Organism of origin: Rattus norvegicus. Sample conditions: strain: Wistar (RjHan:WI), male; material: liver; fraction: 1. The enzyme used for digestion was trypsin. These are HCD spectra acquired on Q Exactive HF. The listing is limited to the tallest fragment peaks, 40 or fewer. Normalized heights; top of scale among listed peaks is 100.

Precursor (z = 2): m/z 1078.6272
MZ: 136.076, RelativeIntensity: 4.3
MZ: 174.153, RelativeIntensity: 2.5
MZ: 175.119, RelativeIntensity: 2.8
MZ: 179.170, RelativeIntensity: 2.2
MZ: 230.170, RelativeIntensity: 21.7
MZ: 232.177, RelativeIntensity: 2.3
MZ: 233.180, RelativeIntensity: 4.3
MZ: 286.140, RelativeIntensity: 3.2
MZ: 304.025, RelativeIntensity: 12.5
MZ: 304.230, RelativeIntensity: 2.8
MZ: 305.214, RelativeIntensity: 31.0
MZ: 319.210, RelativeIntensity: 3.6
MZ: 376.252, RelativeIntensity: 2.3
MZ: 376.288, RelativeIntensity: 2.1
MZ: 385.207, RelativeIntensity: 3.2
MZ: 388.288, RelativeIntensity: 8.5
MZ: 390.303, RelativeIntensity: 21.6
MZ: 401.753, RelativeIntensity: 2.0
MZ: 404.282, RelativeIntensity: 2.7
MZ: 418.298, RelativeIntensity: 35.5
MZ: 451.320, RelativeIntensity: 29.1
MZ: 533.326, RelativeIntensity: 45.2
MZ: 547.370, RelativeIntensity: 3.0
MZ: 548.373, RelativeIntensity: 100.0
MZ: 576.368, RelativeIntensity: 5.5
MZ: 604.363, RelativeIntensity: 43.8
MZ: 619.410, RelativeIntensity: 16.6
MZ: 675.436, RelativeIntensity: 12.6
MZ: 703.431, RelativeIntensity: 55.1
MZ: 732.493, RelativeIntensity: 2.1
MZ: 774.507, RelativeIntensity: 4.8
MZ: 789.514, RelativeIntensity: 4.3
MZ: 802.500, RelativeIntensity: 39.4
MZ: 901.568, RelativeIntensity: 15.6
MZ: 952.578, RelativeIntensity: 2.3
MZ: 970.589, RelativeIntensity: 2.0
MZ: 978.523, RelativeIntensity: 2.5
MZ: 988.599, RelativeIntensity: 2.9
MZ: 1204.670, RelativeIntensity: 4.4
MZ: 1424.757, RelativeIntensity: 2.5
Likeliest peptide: (tmtpro)-LDAVVVSTDYGLAPK(tmtpro) [secure]
Monoisotopic mass: 2155.2386 Da | Bond coverage: 13 of 14 | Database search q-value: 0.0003 | Protein match: Arylacetamide deacetylase (Aadac, Q9QZH8) | Protein's organism: Rattus norvegicus | Neutral mass: 2155.240 Da
Ions assigned: 451.320 y1, 548.373 y2, 619.410 y3, 732.493 y4, 789.514 y5, 952.578 y6, 418.298 b1, 533.326 b2, 604.363 b3, 703.431 b4, 802.500 b5, 901.568 b6, 988.599 b7, 1204.670 b9, 1424.757 b11, 970.589 b7-H2O, 390.303 a1, 576.368 a3, 675.436 a4, 774.507 a5, 286.140 int. DAV, 385.207 int. DAVV, 136.076 imm(Y), 305.214 cleaved tag